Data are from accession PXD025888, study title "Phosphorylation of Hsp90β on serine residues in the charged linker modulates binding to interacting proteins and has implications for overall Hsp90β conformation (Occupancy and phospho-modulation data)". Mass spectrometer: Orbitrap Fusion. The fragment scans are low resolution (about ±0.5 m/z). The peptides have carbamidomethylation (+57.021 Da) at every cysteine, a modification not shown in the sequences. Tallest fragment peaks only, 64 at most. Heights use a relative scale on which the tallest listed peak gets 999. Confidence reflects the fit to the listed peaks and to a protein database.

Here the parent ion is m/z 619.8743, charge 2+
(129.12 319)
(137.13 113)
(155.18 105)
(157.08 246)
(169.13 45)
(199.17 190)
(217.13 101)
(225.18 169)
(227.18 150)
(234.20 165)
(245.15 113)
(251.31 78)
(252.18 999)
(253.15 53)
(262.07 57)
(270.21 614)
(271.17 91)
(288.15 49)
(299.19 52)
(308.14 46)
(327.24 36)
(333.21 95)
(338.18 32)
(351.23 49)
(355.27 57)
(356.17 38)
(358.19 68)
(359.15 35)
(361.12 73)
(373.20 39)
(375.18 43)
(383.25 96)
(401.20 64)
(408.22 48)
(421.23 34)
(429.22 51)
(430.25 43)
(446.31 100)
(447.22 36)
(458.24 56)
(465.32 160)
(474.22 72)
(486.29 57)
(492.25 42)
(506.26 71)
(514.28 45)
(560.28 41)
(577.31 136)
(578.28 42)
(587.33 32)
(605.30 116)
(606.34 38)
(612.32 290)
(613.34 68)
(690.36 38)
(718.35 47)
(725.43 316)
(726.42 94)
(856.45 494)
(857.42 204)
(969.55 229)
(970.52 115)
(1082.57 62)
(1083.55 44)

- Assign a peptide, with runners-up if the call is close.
  GVLLMLFGGVPK[Label:13C(6)15N(2)]
Match confidence: 0.99

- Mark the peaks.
  129.12 a2+
137.13 y1-H2O+
155.18 y1+
157.08 b2+
234.20 y2-H2O+
252.18 y2+
270.21 b3+
333.21 y3-H2O+
351.23 y3+
355.27 a4+
383.25 b4+
408.22 y4+
465.32 y5+
486.29 a5+
514.28 b5+
612.32 y6+
613.34 y6+ isotope
725.43 y7+
726.42 y7+ isotope
856.45 y8+
857.42 y8+ isotope
969.55 y9+
970.52 y9+ isotope
1082.57 y10+
1083.55 y10+ isotope

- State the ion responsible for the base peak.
  m/z 252.18 represents y2+, namely the last 2 residues (PK), charge 1+.

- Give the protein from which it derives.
  DNA replication licensing factor MCM6 (MCM6, Q14566), residues 367 to 378.

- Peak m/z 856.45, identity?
  Peak m/z 856.45 -> y8+: the last 8 residues (MLFGGVPK), charge 1+.